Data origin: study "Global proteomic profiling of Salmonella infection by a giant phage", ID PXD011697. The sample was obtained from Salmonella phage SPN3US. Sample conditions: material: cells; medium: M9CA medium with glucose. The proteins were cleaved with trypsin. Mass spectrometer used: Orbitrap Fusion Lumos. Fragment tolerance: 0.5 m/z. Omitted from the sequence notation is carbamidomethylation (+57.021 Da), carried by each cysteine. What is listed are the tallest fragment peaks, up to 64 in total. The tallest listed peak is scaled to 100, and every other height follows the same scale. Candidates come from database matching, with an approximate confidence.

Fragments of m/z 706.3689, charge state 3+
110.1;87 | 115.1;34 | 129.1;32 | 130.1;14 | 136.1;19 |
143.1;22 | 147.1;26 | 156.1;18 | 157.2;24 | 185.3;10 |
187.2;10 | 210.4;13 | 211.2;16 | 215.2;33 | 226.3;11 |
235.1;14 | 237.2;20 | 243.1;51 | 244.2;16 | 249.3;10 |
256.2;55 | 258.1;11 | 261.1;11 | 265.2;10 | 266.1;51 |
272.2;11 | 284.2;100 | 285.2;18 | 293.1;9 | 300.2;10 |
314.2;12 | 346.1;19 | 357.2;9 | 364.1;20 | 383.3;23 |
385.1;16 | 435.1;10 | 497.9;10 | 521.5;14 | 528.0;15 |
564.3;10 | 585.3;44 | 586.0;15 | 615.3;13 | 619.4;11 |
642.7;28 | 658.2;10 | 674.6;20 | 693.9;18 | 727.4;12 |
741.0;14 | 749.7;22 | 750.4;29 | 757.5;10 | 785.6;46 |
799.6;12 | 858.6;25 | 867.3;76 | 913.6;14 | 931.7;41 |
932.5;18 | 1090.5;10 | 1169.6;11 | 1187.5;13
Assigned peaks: 110.1 imm(H), 115.1 a2, 129.1 y1-H2O, 136.1 imm(Y), 143.1 b2, 147.1 y1, 256.2 b3, 266.1 y2-H2O, 284.2 y2, 357.2 a4, 383.3 y3, 385.1 b4, 528.0 y9++, 585.3 y10++, 619.4 b6, 642.7 y11++, 741.0 y13-H2O++, 785.6 y14++, 867.3 y15++, 931.7 y16++, 1169.6 y10
Likeliest peptide: AAIEYAITN(deam)DRDSVTLVHK (0.90)
Chemical formula: C92H149N25O32
Bonds covered: 11 of 18
Stretches of unproven order: I7-T8, R11-L16